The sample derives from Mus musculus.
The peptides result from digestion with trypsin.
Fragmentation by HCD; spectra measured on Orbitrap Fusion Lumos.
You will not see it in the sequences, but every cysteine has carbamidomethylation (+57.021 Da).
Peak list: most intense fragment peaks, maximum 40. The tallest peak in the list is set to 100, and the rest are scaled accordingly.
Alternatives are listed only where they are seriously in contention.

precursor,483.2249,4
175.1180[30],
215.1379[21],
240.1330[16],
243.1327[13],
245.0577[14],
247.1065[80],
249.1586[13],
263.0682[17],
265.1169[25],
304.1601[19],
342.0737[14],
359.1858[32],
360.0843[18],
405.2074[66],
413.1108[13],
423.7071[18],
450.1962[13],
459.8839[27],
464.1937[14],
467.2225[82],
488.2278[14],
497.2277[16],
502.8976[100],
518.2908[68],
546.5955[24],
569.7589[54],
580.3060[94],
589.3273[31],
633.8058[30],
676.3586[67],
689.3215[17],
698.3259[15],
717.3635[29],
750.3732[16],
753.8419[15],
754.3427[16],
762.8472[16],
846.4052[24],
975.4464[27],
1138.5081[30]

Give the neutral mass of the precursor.
By the relation M = (m/z − 1.00728) × 4, M is 1928.870 Da.

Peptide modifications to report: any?
No, nothing to report.

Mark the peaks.
175.1180 [y1] | 304.1601 [y2] | 467.2225 [y3] | 580.3060 [y4] | 717.3635 [y5] | 359.1858 [y5++] | 846.4052 [y6] | 423.7071 [y6++] | 975.4464 [y7] | 488.2278 [y7++] | 1138.5081 [y8] | 569.7589 [y8++] | 633.8058 [y9++] | 698.3259 [y10++] | 762.8472 [y11++] | 546.5955 [y12+++] | 450.1962 [y3-NH3] | 689.3215 [y10-H2O++] | 753.8419 [y11-H2O++] | 265.1169 [a2] | 215.1379 [internal LE-CO] | 243.1327 [internal LE] | 754.3427 [y11-H2O++ isotope]

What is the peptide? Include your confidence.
{"EYLEEKYEEHLYER": "almost certain, 99%"}

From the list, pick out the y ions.
y1, y2, y3, y4, y5, y6, y7, y8, y9, y10, y11 and y12.

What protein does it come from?
Glutathione S-transferase class-mu 26 kDa isozyme (P08515, Schistosoma japonicum), residues 22 to 35.

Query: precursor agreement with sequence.
The error is -4.5 ppm, given a calculated m/z of 483.2271.

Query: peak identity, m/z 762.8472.
The peak at m/z 762.8472 is the ion y11++, which here means the last 11 residues (EEKYEEHLYER), charge 2+.